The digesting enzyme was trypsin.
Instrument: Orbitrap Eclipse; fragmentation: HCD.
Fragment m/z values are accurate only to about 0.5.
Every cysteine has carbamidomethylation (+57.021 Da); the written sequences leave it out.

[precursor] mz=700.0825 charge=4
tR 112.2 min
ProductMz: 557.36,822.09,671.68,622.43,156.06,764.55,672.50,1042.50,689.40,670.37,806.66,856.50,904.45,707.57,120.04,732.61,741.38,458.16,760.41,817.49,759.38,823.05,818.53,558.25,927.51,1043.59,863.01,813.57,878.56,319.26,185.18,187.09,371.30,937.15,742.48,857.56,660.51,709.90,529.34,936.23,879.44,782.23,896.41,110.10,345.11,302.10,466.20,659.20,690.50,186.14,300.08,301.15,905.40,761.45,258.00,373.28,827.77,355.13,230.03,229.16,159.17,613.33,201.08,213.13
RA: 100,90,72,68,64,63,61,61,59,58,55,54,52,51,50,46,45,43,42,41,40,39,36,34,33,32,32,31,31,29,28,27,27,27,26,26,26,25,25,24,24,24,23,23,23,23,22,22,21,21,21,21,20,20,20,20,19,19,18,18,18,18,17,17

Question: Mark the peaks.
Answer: 156.06: y1 +H, 319.26: y2 +Y, 466.20: y3 +F, 759.38: y6 +HGV, 896.41: y7 +H, 707.57: y12++, 764.55: y13++ +N, 822.09: y14++ +D, 878.56: y15++ +L, 936.23: y16++ +D, 904.45: y24+++, 185.18: b2 +SP, 345.11: b3 +C, 458.16: b4 +I, 557.36: b5 +V, 670.37: b6 +L, 741.38: b7 +A, 856.50: b8 +D, 927.51: b9 +A, 1042.50: b10 +D, 529.34: a5, 622.43: y5 or y10++, 110.10: Imm-H, 120.04: Imm-F, 558.25: b5 isotope, 742.48: b7 isotope, 857.56: b8 isotope, 1043.59: b10 isotope

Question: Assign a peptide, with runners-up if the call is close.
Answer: SPCIVLADADLDNAVEFAHHGVFYH
Match probability: 99%

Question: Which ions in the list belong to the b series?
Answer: b2, b3, b4, b5, b6, b7, b8, b9 and b10.

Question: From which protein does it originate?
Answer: Aldehyde dehydrogenase 1A1 (ALDH1A1, P00352), residues 274 to 298.

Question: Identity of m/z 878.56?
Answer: The peak at m/z 878.56 is the ion y15++, which here means the last 15 residues (LDNAVEFAHHGVFYH), charge 2+.

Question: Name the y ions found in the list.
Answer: y1, y2, y3, y6, y7, y12, y13, y14, y15, y16 and y24.